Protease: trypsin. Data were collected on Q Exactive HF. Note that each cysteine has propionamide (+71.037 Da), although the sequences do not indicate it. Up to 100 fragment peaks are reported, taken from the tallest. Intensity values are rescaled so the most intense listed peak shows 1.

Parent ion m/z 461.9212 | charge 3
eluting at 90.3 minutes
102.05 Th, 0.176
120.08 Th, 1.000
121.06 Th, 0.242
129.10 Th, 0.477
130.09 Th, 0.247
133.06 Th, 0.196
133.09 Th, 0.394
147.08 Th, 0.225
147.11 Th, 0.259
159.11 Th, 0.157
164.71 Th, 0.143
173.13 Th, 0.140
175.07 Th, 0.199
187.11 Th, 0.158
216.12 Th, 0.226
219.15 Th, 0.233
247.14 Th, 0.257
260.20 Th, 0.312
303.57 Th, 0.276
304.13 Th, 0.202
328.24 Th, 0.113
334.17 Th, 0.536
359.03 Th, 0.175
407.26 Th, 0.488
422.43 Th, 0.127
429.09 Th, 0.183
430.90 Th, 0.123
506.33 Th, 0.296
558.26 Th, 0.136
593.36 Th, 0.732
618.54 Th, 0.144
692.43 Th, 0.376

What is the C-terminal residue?
K, that is, lysine.

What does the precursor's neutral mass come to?
1382.742 Da = 3 × (m/z − 1.00728).

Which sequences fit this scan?
- SSFVEAAVSVFLK (almost certain, 99%)

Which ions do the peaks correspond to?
{"147.11": "y1", "260.20": "y2", "407.26": "y3", "506.33": "y4", "593.36": "y5", "692.43": "y6", "175.07": "b2", "129.10": "y1-H2O", "130.09": "y1-NH3", "304.13": "b3-H2O", "147.08": "a2", "159.11": "internal VS-CO", "187.11": "internal VS", "334.17": "internal SFV", "102.05": "Imm-E", "120.08": "Imm-F"}